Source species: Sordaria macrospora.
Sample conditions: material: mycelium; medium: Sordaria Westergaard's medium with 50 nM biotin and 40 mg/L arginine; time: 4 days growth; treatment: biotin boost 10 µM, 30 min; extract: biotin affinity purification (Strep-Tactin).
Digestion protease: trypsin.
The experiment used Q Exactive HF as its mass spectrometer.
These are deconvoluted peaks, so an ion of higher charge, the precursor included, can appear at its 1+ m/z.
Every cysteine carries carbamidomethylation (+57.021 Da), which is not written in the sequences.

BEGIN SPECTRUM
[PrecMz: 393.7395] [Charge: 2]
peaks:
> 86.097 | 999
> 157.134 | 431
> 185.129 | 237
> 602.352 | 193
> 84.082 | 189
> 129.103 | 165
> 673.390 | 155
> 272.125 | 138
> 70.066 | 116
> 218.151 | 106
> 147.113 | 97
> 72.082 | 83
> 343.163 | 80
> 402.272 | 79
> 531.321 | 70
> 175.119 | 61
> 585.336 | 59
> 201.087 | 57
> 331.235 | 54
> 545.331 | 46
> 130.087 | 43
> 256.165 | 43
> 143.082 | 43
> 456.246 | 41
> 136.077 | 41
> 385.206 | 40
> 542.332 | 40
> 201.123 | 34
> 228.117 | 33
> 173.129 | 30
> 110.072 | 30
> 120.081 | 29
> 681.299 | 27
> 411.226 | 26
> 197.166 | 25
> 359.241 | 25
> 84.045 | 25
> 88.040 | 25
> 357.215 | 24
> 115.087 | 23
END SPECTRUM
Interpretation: LAAEALAK - confident
Mods: none | Elemental formula: C35H63N9O11 | Intensity explained: 83% | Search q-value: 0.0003 | Protein: Eukaryotic translation initiation factor 5B (SMACR_01718, A0A8S9A5E6) | Position in protein: 358-365 | Taxon: Sordaria macrospora | Neutral mass: 785.464 Da
What each peak is: {"84.05": "Imm-E-H2O", "84.08": "Imm-K-NH3", "86.10": "Imm-L/I", "115.09": "int. AA-CO", "129.10": "y1-H2O", "130.09": "y1-NH3", "143.08": "int. AA", "147.11": "y1", "157.13": "a2", "185.13": "b2", "201.09": "int. AE", "201.12": "y2-NH3", "218.15": "y2", "256.17": "b3", "272.13": "int. AAE", "331.24": "y3", "343.16": "int. AAEA", "357.22": "a4", "385.21": "b4", "402.27": "y4", "456.25": "b5", "531.32": "y5", "602.35": "y6", "673.39": "y7"}